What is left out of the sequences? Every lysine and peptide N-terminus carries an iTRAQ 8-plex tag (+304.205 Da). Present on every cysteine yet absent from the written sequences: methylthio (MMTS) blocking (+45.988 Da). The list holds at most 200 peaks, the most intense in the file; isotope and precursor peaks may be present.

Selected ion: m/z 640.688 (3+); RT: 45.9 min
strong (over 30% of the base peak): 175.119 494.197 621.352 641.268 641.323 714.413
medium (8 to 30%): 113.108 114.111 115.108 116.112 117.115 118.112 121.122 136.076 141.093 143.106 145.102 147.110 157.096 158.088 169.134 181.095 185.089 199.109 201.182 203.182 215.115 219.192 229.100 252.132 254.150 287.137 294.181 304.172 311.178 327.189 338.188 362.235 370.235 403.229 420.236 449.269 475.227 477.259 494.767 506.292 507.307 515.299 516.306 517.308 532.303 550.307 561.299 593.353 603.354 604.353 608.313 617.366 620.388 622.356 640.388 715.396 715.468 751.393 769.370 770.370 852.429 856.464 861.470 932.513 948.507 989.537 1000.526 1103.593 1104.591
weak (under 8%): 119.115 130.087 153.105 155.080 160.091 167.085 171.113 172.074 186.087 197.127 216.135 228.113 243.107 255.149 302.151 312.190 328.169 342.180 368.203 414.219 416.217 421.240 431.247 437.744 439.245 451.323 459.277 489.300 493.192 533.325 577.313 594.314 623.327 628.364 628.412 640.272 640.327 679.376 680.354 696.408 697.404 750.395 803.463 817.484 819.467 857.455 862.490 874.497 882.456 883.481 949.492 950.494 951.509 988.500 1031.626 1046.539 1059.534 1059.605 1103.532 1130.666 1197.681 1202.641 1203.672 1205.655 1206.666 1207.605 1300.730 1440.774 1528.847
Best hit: GSTAPVGGGAFPTIVER
Confidence: 0.99
Other possibilities: none
PTMs: only the fixed ones | Monoisotopic mass: 1919.0419 Da | Cleavages seen: 14 of 16 | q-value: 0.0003 | Protein match: Protein disulfide-isomerase A6 (PDIA6, Q15084) | Residues: 393-409 | Species: Homo sapiens | Measured neutral mass: 1919.042 Da
Fragment ions: 175.119 [y1 +R], 403.229 [y3 +VE], 617.366 [y5 +TI], 714.413 [y6 +P], 861.470 [y7 +F], 431.247 [y7^2+], 932.513 [y8 +A], 989.537 [y9 +G], 1103.593 [y11 +GG], 1202.641 [y12 +V], 362.235 [b1 +G], 449.269 [b2 +S], 550.307 [b3 +T], 621.352 [b4 +A], 817.484 [b6 +PV], 874.497 [b7 +G], 287.137 [y2-NH3], 696.408 [y6-H2O], 532.303 [b3-H2O], 593.353 [a4], 172.074 [int(GGG)], 186.087 [int(GGA)], 243.107 [int(GGGA)], 254.150 [int(PVG)], 294.181 [int(PTI-H2O)], 312.190 [int(PTI)], 113.108 [reporter ion], 114.111 [reporter ion], 115.108 [reporter ion], 116.112 [reporter ion], 117.115 [reporter ion], 118.112 [reporter ion], 119.115 [reporter ion], 121.122 [reporter ion], 622.356 [b4 isotope]

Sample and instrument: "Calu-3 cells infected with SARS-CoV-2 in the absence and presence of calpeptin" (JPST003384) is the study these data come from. Sample from Homo sapiens. Recorded for this sample: strain: Calu-3; material: cells. Enzyme used for proteolysis: trypsin. For these measurements the instrument was TripleTOF 5600.